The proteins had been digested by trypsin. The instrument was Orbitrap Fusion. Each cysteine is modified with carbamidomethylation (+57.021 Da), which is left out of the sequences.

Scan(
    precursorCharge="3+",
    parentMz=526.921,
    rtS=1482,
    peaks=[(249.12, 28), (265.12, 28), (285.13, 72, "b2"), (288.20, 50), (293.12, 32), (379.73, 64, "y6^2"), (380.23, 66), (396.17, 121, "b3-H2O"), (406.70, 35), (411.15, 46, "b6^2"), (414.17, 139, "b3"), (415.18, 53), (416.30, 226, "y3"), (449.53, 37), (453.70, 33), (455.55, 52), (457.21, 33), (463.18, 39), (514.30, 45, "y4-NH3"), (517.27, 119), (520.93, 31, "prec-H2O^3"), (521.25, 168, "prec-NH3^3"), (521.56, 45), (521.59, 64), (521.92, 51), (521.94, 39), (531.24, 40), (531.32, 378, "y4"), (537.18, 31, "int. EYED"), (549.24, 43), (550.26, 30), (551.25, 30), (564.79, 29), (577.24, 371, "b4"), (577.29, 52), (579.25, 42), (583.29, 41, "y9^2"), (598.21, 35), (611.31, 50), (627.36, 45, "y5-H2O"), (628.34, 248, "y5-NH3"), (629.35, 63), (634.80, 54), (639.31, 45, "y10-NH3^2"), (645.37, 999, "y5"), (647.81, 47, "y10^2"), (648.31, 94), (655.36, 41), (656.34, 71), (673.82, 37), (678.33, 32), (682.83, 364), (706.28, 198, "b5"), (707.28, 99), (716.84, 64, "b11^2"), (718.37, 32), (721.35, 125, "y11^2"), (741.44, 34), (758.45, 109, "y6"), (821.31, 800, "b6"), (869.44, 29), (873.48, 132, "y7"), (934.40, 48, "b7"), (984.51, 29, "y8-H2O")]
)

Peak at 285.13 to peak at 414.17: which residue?
The observed gap, 129.04, agrees with the residue mass of glutamate (E), 129.04.

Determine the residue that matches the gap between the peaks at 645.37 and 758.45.
The difference is 113.08, which corresponds to leucine or isoleucine (L/I), residue mass 113.08.

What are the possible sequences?
HFEYEDINDLRK (prob. 99%)

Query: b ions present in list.
b2, b3, b4, b5, b6, b7 and b11.